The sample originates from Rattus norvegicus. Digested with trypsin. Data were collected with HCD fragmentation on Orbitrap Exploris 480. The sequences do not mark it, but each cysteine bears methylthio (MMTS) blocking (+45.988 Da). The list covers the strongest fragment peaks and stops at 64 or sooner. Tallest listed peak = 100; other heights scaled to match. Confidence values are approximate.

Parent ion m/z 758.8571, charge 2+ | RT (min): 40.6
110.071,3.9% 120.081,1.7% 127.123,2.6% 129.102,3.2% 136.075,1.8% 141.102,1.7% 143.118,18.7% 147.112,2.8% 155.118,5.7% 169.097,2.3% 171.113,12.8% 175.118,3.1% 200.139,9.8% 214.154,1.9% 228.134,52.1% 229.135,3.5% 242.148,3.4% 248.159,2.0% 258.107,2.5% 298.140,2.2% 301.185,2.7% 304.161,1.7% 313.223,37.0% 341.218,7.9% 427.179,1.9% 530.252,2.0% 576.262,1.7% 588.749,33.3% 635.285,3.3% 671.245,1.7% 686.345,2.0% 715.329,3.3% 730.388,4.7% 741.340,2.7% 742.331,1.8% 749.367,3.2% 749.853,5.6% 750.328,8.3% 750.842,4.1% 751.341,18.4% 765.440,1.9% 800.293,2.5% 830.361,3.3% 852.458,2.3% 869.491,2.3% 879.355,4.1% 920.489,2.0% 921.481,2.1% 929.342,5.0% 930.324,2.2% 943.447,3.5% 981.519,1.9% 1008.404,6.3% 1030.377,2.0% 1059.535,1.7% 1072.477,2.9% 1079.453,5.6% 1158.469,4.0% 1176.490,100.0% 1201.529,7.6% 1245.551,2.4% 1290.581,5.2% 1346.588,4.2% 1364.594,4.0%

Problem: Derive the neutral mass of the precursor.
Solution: That works out to 1515.700 Da: (m/z − 1.00728) × 2.

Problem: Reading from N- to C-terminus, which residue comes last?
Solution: K = lysine.

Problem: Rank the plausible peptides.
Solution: VAGIPAEEDEEETK (0.99)

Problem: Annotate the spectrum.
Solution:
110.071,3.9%[unassigned] 120.081,1.7%[unassigned] 127.123,2.6%[unassigned] 129.102,3.2%[y1-H2O] 136.075,1.8%[unassigned] 141.102,1.7%[PA-CO internal] 143.118,18.7%[a2] 147.112,2.8%[y1] 155.118,5.7%[unassigned] 169.097,2.3%[PA internal] 171.113,12.8%[b2] 175.118,3.1%[unassigned] 200.139,9.8%[a3] 214.154,1.9%[unassigned] 228.134,52.1%[b3] 229.135,3.5%[unassigned] 242.148,3.4%[AGI internal] 248.159,2.0%[y2] 258.107,2.5%[unassigned] 298.140,2.2%[PAE internal] 301.185,2.7%[unassigned] 304.161,1.7%[unassigned] 313.223,37.0%[a4] 341.218,7.9%[b4] 427.179,1.9%[PAEE internal] 530.252,2.0%[unassigned] 576.262,1.7%[unassigned] 588.749,33.3%[y10++] 635.285,3.3%[y5] 671.245,1.7%[unassigned] 686.345,2.0%[unassigned] 715.329,3.3%[unassigned] 730.388,4.7%[unassigned] 741.340,2.7%[unassigned] 742.331,1.8%[unassigned] 749.367,3.2%[unassigned] 749.853,5.6%[parent-H2O++] 750.328,8.3%[y6] 750.842,4.1%[unassigned] 751.341,18.4%[unassigned] 765.440,1.9%[unassigned] 800.293,2.5%[unassigned] 830.361,3.3%[unassigned] 852.458,2.3%[unassigned] 869.491,2.3%[unassigned] 879.355,4.1%[y7] 920.489,2.0%[unassigned] 921.481,2.1%[unassigned] 929.342,5.0%[unassigned] 930.324,2.2%[unassigned] 943.447,3.5%[unassigned] 981.519,1.9%[unassigned] 1008.404,6.3%[y8] 1030.377,2.0%[unassigned] 1059.535,1.7%[unassigned] 1072.477,2.9%[unassigned] 1079.453,5.6%[y9] 1158.469,4.0%[y10-H2O] 1176.490,100.0%[y10] 1201.529,7.6%[unassigned] 1245.551,2.4%[unassigned] 1290.581,5.2%[unassigned] 1346.588,4.2%[y12] 1364.594,4.0%[unassigned]